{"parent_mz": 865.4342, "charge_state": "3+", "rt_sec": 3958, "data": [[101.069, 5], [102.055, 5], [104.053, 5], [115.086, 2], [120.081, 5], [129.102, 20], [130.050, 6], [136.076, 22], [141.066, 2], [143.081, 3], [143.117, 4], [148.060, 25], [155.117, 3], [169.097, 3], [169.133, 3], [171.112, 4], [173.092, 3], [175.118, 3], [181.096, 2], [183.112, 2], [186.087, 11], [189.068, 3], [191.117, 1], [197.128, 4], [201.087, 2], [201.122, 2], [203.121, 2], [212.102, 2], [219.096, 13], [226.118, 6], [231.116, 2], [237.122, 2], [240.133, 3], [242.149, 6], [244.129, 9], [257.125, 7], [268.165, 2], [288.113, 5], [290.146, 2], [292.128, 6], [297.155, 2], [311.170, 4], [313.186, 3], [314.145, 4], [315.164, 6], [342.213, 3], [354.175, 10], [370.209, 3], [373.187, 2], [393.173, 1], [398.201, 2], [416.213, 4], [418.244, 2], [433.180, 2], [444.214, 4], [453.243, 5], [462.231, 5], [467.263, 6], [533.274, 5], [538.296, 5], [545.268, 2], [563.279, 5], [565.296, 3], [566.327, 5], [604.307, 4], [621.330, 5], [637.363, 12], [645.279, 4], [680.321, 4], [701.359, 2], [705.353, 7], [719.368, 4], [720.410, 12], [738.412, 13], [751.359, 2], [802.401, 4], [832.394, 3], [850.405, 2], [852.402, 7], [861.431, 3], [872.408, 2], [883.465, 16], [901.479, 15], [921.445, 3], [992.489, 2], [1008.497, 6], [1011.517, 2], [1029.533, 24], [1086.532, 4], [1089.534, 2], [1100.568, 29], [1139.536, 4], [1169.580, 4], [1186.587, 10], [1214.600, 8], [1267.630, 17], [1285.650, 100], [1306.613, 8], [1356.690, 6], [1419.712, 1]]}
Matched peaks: 148.060 y1 +E, 219.096 y2 +A, 565.296 y5 +KFA, 680.321 y6 +D, 751.359 y7 +A, 852.402 y8 +T, 1008.497 y10 +GV, 1139.536 y11 +M, 197.128 b2 +VP, 268.165 b3 +A, 453.243 b5 +GQ, 566.327 b6 +L, 637.363 b7 +A, 738.412 b8 +T, 901.479 b9 +Y, 1029.533 b10 +Q, 1100.568 b11 +A, 1214.600 b12 +N, 1285.650 b13 +A, 1356.690 b14 +A, 130.050 y1-H2O, 201.087 y2-H2O, 883.465 b9-H2O, 1011.517 b10-H2O, 1267.630 b13-H2O, 169.133 a2, 115.086 int AA-CO, 143.081 int AA, 143.117 int AV-CO, 169.097 int PA, 171.112 int AV, 173.092 int AT, 183.112 int VT-H2O, 186.087 int GQ, 189.068 int MG, 201.122 int VT, 203.121 int VM-CO, 226.118 int PAG, 231.116 int VM, 242.149 int QL, 244.129 int DK, 257.125 int AGQ, 290.146 int FAA, 292.128 int YQ, 313.186 int QLA, 314.145 int QAN, 315.164 int ADK, 354.175 int PAGQ, 370.209 int AGQL, 373.187 int AAVM, 393.173 int TYQ, 416.213 int TADK, 418.244 int KFAA, 462.231 int ADKF, 467.263 int PAGQL, 538.296 int PAGQLA, 101.069 imm(Q), 102.055 imm(E), 104.053 imm(M), 120.081 imm(F), 136.076 imm(Y)
Ranking:
1. VPAGQLATYQANAAVMGVTADKFAAE: 95%
Mods: none
Theoretical neutral mass: 2593.2846 Da
Precursor mass error: -1.5 ppm
Share of listed intensity explained: 77%
Bonds covered: 20 of 25
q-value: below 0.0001
From protein: Leucine rich repeat-containing protein (HMPREF9195_00180, A0AA87TG20)
Precursor neutral mass: 2593.281 Da

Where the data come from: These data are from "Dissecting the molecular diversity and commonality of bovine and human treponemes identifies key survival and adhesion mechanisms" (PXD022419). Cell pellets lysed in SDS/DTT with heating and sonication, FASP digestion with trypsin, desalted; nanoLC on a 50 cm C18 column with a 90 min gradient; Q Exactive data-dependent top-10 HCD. The sample: material: cell pellet. Proteolysis: trypsin. Source instrument: Q Exactive.